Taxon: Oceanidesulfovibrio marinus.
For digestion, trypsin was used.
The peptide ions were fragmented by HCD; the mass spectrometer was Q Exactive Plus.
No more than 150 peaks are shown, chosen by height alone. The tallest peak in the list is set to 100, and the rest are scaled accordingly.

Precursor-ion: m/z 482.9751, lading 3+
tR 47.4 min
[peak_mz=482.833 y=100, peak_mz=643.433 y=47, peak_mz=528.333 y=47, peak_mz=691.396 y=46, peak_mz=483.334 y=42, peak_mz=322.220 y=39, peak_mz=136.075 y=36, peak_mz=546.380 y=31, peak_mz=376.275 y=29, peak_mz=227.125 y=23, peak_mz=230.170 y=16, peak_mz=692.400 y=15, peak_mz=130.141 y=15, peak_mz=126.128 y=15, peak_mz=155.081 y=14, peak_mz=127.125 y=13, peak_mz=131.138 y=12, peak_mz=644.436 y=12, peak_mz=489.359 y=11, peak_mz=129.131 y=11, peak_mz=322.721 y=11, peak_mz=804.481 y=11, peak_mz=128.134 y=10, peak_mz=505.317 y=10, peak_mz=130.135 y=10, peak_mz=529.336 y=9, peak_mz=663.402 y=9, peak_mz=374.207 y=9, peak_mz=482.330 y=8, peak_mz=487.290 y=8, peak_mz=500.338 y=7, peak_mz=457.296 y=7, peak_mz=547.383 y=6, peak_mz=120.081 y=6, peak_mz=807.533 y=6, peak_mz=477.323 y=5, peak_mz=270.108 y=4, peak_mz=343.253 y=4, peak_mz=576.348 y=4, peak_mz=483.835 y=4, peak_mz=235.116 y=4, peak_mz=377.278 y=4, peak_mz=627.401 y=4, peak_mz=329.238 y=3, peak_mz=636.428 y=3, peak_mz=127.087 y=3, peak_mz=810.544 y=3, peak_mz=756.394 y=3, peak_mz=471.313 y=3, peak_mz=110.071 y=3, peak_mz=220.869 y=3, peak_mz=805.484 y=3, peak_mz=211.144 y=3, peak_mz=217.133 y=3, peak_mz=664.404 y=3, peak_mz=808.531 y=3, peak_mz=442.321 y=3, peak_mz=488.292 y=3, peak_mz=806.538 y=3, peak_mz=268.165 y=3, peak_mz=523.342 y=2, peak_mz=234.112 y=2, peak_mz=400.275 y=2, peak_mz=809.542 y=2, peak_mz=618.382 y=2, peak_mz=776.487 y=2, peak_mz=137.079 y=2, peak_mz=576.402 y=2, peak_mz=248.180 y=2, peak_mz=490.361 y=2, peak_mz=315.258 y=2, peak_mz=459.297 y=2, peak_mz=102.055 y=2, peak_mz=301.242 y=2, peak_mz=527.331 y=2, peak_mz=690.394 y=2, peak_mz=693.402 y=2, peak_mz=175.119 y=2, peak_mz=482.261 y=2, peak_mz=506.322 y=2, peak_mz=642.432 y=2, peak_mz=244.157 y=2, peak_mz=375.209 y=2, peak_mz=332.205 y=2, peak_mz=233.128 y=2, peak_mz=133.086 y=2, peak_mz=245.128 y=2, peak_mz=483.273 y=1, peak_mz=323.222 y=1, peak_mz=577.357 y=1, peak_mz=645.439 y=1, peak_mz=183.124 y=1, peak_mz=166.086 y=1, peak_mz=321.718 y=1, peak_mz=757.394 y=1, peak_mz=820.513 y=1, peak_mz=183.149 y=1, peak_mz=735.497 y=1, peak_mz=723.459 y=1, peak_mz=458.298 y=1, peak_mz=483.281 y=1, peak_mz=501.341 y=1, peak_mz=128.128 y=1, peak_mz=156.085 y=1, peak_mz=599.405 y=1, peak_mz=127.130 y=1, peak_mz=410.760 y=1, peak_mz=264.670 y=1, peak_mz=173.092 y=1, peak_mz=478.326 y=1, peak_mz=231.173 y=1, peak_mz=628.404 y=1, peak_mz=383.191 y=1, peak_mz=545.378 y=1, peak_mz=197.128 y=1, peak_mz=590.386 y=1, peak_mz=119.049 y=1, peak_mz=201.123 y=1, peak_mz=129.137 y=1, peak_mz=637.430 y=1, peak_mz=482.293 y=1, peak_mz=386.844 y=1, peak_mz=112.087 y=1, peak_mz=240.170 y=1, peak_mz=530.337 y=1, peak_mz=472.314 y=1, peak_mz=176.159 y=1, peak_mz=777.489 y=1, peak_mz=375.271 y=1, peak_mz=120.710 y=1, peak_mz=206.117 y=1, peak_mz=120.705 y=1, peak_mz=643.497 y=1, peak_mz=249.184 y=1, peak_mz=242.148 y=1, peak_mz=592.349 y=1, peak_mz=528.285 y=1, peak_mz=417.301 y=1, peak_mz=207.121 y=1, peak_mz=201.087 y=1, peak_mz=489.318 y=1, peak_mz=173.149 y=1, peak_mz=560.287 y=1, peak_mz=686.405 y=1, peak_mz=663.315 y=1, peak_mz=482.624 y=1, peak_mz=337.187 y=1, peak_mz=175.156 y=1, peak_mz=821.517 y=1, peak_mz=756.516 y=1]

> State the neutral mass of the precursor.
1445.903 Da, obtained as 3 × (m/z − 1.00728).

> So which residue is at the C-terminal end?
K, that is, lysine.

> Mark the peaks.
  126.128 reporter
  127.087 internal PG-28
  127.125 reporter
  127.130 reporter
  128.128 reporter
  128.134 reporter
  129.131 reporter
  129.137 reporter
  130.135 reporter
  130.141 reporter
  131.138 reporter
  136.075 imm(Y)
  137.079 imm(Y) 13C
  155.081 internal PG
  156.085 internal PG 13C
  183.149 internal IP-28
  211.144 internal IP
  230.170 tag ion
  231.173 tag ion 13C
  268.165 internal IPG
  315.258 a1
  322.220 y4^2
  322.721 y4^2 13C
  323.222 y4^2 13C2
  343.253 b1
  374.207 internal YIP
  375.209 internal YIP 13C
  376.275 y1
  377.278 y1 13C
  457.296 b2
  458.298 b2 13C
  489.359 y2
  490.361 y2 13C
  500.338 a3
  501.341 a3 13C
  528.333 b3
  529.336 b3 13C
  530.337 b3 13C2
  546.380 y3
  547.383 y3 13C
  643.433 y4
  644.436 y4 13C
  645.439 y4 13C2
  663.402 a4
  664.404 a4 13C
  691.396 b4
  692.400 b4 13C
  693.402 b4 13C2
  756.516 y5
  776.487 a5
  777.489 a5 13C
  804.481 b5
  805.484 b5 13C

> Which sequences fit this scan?
#1 (+229.16)-INAYIPGLK(+229.16), probability 99%

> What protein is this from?
Protein translocase subunit SecA (secA, A0A6P1ZP92), residues 239 to 247.

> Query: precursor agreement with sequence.
Against the calculated m/z of 482.9743, the error is +1.6 ppm.

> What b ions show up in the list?
b1, b2, b3, b4 and b5.

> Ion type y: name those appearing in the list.
y1, y2, y3, y4 and y5.